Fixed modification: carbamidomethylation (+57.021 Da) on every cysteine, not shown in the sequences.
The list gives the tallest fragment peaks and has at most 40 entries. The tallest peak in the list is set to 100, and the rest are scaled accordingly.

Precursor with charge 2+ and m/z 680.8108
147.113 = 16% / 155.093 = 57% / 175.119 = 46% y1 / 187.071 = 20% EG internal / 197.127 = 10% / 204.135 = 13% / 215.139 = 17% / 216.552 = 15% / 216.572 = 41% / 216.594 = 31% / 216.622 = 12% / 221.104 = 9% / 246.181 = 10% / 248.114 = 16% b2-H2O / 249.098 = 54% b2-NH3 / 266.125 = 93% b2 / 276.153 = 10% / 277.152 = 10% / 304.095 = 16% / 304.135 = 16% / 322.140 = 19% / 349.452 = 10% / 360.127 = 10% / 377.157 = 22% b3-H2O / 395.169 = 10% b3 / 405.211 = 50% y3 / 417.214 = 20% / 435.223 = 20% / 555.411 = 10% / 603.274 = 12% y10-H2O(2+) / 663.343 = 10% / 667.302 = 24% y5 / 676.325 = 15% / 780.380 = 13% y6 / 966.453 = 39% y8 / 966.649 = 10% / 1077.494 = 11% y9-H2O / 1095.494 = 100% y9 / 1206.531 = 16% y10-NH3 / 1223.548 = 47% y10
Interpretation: HQEGEIFDTER
Match confidence: 99%
Competing matches: none in contention
PTMs: none
Chemical formula: C57H85N17O22
Theoretical neutral mass: 1359.6055 Da
Mass error: +1.1 ppm
Explained intensity: 59%
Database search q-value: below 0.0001
Order not shown by the fragments: G4-E5, F7-D8, T9-E10

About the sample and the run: Sample organism: Bos taurus. Recorded for this sample: material: anterior pituitary; time: 21 weeks of age. Proteins were proteolysed with trypsin. MS/MS on Q Exactive HF, fragmentation by HCD.